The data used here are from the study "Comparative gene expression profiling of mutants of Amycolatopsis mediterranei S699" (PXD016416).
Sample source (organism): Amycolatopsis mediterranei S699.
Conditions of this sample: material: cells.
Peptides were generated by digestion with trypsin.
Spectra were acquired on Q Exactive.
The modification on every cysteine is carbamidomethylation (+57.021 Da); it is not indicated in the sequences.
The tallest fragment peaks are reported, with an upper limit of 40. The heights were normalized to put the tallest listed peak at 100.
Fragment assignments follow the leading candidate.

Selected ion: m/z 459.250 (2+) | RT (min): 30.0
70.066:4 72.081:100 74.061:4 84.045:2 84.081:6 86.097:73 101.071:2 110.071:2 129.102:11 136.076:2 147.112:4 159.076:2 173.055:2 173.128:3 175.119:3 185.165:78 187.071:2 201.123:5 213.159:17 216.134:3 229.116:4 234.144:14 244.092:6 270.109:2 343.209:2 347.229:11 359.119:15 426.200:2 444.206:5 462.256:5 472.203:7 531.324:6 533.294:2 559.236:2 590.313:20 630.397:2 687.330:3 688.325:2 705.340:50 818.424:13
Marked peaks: 147.112 [y1] | 234.144 [y2] | 347.229 [y3] | 462.256 [y4] | 533.294 [y5] | 590.313 [y6] | 705.340 [y7] | 818.424 [y8] | 213.159 [b2] | 129.102 [y1-18] | 216.134 [y2-18] | 687.330 [y7-18] | 185.165 [a2] | 159.076 [AD-28 internal] | 173.055 [DG internal] | 173.128 [LS-28 internal] | 187.071 [AD internal] | 201.123 [LS internal] | 229.116 [LD internal] | 244.092 [DGA internal] | 359.119 [DGAD internal] | 72.081 [imm V] | 84.081 [imm K-17] | 86.097 [imm L/I]
Peptide matches: {"VLDGADLSK": "confident"}
Formula: C39H68N10O15
Calculated monoisotopic mass: 916.4866 Da
Explained intensity: 90%
Backbone bonds with an ion: 8 of 8
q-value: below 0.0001
Protein match: Beta-phosphoglucomutase (RAM_15150, A0A9R0U8D6)
Protein positions: 144-152
Species: Amycolatopsis mediterranei
Order not fixed by the main ion series: none